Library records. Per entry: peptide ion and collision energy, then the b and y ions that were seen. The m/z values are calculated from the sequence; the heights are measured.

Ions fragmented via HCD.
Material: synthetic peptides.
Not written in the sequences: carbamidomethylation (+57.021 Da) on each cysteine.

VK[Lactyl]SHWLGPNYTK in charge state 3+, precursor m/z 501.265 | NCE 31
147.1128  49 <y1>
248.1605  27 <y2>
262.6450  7 <b4 2+>
300.1918  23 <b2>
311.6634  18 <y5 2+>
355.6847  32 <b5 2+>
387.2238  31 <b3>
411.2238  19 <y3>
412.2267  8 <b6 2+>
440.7374  6 <b7 2+>
489.2638  7 <b8 2+>
489.7558  2 <y8 2+>
524.2827  70 <b4>
546.2853  8 <b9 2+>
558.2853  14 <y9 2+>
601.8013  11 <y10 2+>
622.3195  25 <y5>
679.3409  100 <y6>
701.8593  47 <y11 2+>
710.3621  25 <b5>
792.4250  51 <y7>
823.4461  2 <b6>
880.4676  5 <b7>
978.5043  23 <y8>
1091.5632  8 <b9>

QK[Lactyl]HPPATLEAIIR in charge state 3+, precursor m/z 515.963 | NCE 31
175.1190  100 <y1>
288.2030  28 <y2>
301.1870  1 <y5 2+>
357.7291  2 <y6 2+>
366.1954  15 <b6 2+>
401.2871  23 <y3>
416.7192  6 <b7 2+>
466.2408  67 <b3>
472.3242  63 <y4>
492.2979  18 <y9 2+>
537.7825  1 <b9 2+>
540.8242  19 <y10 2+>
573.3011  19 <b10 2+>
601.3668  95 <y5>
660.3464  4 <b5>
709.4117  3 <y12 2+>
714.4509  21 <y6>
731.3835  1 <b6>
815.4985  12 <y7>
832.4312  9 <b7>
886.5356  7 <y8>
945.5153  2 <b8>
983.5884  3 <y9>
1080.6411  2 <y10>
1145.5950  2 <b10>

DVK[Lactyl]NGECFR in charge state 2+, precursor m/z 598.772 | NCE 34
175.1190  100 <y1>
215.1026  49 <b2>
322.1874  38 <y2>
415.2187  68 <b3>
511.7160  49 <b8 2+>
668.2820  42 <y5>
1022.4247  56 <b8>

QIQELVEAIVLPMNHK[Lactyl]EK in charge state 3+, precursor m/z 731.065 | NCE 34
147.1128  9 <y1>
242.1499  9 <b2>
276.1554  2 <y2>
370.2085  2 <b3>
476.2715  6 <y3>
478.2369  26 <y7 2+>
499.2511  4 <b4>
534.7789  7 <y8 2+>
584.3132  1 <y9 2+>
612.3351  5 <b5>
613.3304  9 <y4>
676.3738  2 <y11 2+>
711.4036  5 <b6>
727.3734  10 <y5>
740.8951  1 <y12 2+>
840.4462  6 <b7>
858.4138  7 <y6>
911.4833  16 <b8>
911.4926  16 <y15 2+>
955.4666  100 <y7>
1024.5674  4 <b9>
1068.5507  29 <y8>
1167.6190  21 <y9>
1280.7031  7 <y10>
1351.7402  5 <y11>
1480.7828  4 <y12>
1579.8512  1 <y13>

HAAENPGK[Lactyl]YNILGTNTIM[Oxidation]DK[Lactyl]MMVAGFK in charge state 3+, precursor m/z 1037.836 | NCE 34
147.1128  100 <y1>
209.1033  31 <b2>
294.1812  68 <y2>
351.2027  38 <y3>
409.1830  15 <b4>
422.2398  28 <y4>
521.3082  18 <y5>
523.2260  46 <b5>
634.3069  49 <b11 2+>
677.3002  25 <b7>
877.4163  79 <b8>
877.4288  79 <b16 2+>
1040.4796  42 <b9>
1154.5225  77 <b10>
1245.5676  41 <y10>
1267.6066  51 <b11>
1380.6907  29 <b12>

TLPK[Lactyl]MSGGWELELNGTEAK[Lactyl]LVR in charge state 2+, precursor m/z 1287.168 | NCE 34
175.1190  92 <y1>
215.1390  30 <b2>
274.1874  17 <y2>
387.2714  26 <y3>
587.3875  21 <y4>
658.4246  56 <y5>
787.4672  34 <y6>
888.5149  21 <y7>
945.5364  67 <y8>
1059.5793  84 <y9>
1172.6633  96 <y10>
1180.1018  31 <y20 2+>
1301.7059  77 <y11>
1414.7900  100 <y12>
1543.8326  87 <y13>
1729.9119  38 <y14>
1786.9333  26 <y15>
1843.9548  40 <y16>
1930.9869  52 <y17>

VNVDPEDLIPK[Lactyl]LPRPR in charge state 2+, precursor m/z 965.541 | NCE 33
175.1190  8 <y1>
214.1186  11 <b2>
272.1717  3 <y2>
313.1870  2 <b3>
428.2140  2 <b4>
524.8349  2 <y8 2+>
525.3256  4 <y4>
581.3770  18 <y9 2+>
638.4097  2 <y5>
638.8904  4 <y10 2+>
751.9381  100 <y12 2+>
769.3363  2 <b7>
809.4516  2 <y13 2+>
838.5258  1 <y6>
858.9858  1 <y14 2+>
882.4203  2 <b8>
916.0073  1 <y15 2+>
935.5785  20 <y7>
995.5044  1 <b9>
1048.6626  2 <y8>
1161.7466  4 <y9>
1502.8689  2 <y12>
1617.8959  2 <y13>

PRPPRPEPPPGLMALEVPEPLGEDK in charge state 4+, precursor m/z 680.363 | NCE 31
147.1128  18 <y1>
202.1274  1 <b5 3+>
254.1611  10 <b2>
309.8435  1 <b8 3+>
329.6740  4 <y6 2+>
415.7352  1 <b7 2+>
442.7216  41 <y8 2+>
448.2038  18 <y4>
448.2667  3 <b4>
474.9273  1 <b13 3+>
498.6064  8 <b14 3+>
556.7772  3 <y10 2+>
579.3152  1 <b16 3+>
589.8251  12 <b11 2+>
613.3192  3 <y11 2+>
646.3671  92 <b12 2+>
658.3406  52 <y6>
711.8874  49 <b13 2+>
747.4059  86 <b14 2+>
787.3832  5 <y7>
799.4107  1 <y15 2+>
803.9479  14 <b15 2+>
822.4297  1 <y23 3+>
830.4631  9 <b7>
868.4692  99 <b16 2+>
884.4360  100 <y8>
896.4635  1 <y17 2+>
918.0035  3 <b17 2+>
983.5044  9 <y9>
1009.5112  2 <y19 2+>
1031.0511  4 <b19 2+>
1112.5470  7 <y10>
1225.6311  5 <y11>
1427.7086  1 <y13>

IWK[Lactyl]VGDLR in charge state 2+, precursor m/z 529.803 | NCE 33
175.1190  25 <y1>
288.2030  88 <y2>
300.1707  13 <b2>
380.2216  2 <y6 2+>
386.2054  1 <b6 2+>
403.2299  2 <y3>
460.2514  25 <y4>
473.2613  9 <y7 2+>
500.2867  14 <b3>
559.3198  64 <y5>
759.4359  100 <y6>
945.5153  23 <y7>

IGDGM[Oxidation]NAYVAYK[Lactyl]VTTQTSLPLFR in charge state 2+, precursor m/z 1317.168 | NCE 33
171.1128  8 <b2>
175.1190  37 <y1>
532.3242  84 <y4>
604.2396  12 <b6>
645.4083  13 <y5>
675.2767  19 <b7>
732.4403  15 <y6>
833.4880  29 <y7>
838.3400  7 <b8>
937.4084  9 <b9>
961.5466  17 <y8>
1008.4455  9 <b10>
1062.5942  30 <y9>
1163.6418  76 <y10>
1262.7103  76 <y11>
1462.8264  70 <y12>
1625.8898  61 <y13>
1696.9269  100 <y14>
1795.9952  39 <y15>
1959.0586  29 <y16>

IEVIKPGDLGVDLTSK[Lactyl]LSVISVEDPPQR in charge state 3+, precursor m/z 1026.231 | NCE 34
175.1190  5 <y1>
243.1339  10 <b2>
249.1452  1 <y4 2+>
303.1775  1 <y2>
342.2024  11 <b3>
400.2303  2 <y3>
455.2864  3 <b4>
497.2831  100 <y4>
583.3813  1 <b5>
612.3100  2 <y5>
618.8453  2 <b12 2+>
675.3874  9 <b13 2+>
725.9112  1 <b14 2+>
741.3526  4 <y6>
840.4210  4 <y7>
852.4825  2 <b8>
869.4853  5 <b16 2+>
927.4531  14 <y8>
965.5666  1 <b9>
969.5433  1 <b18 2+>
978.5178  1 <y17 2+>
1022.5881  1 <b10>
1040.5371  15 <y9>
1121.6565  2 <b11>
1139.6055  13 <y10>
1226.6376  11 <y11>
1236.6835  4 <b12>
1290.7046  1 <b24 2+>
1339.7216  5 <y12>
1349.7675  2 <b13>
1450.8152  2 <b14>
1451.7866  2 <b27 2+>
1537.8472  5 <b15>
1539.8376  2 <y13>
1626.8698  1 <y14>
1727.9174  1 <y15>
1737.9633  1 <b16>